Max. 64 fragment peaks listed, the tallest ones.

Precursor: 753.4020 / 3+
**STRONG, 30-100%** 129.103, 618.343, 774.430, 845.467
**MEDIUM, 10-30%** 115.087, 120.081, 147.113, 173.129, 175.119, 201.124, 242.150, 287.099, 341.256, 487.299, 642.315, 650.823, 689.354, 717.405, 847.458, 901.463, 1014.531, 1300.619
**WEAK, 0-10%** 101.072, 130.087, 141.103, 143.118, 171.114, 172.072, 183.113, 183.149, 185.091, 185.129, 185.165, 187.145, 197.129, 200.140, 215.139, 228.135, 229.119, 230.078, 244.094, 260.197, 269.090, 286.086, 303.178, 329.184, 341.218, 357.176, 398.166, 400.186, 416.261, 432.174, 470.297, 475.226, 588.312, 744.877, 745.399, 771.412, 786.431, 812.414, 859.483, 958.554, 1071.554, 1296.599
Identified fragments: 175.119 is y1 +R, 303.178 is y2 +Q, 416.261 is y3 +L, 487.299 is y4 +A, 618.343 is y5 +M, 717.405 is y6 +V, 774.430 is y7 +G, 845.467 is y8 +A, 958.554 is y9 +L, 341.256 is b3 +KVI, 470.297 is b4 +E, 786.431 is b7 +STQ, 901.463 is b8 +D, 1071.554 is b10 +LG, 650.823 is b12²⁺ +ND, 642.315 is b12-NH3²⁺, 812.414 is b16-NH3²⁺, 143.118 is int(LG-CO), 171.114 is int(LG), 172.072 is int(GN), 185.129 is int(LA), 201.124 is int(DL-CO), 228.135 is int(AGV), 229.119 is int(DL), 230.078 is int(ND), 242.150 is int(LQ), 244.094 is int(QD), 287.099 is int(GND), 341.218 is int(LAGV), 357.176 is int(QDL), 400.186 is int(DLGN), 432.174 is int(STQD), 101.072 is immonium Q
Assignment: KVIESTQDLGNDLAGVMALQR (confidence 0.99)
Elemental formula: C95H164N28O33S | Bonds covered: 14 of 20 | Protein match: Spectrin beta chain, non-erythrocytic 1 (SPTBN1, Q01082) | Protein positions: 976-996 | Species: Homo sapiens | Neutral mass: 2257.184 Da | Residues the ladder does not order: K1-I3, S5-Q7, L9-G10, N11-D12

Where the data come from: Sampled organism(s): Homo sapiens. Conditions of this sample: method: Q Exactive, LC-MS/MS. The experiment used HCD for fragmentation.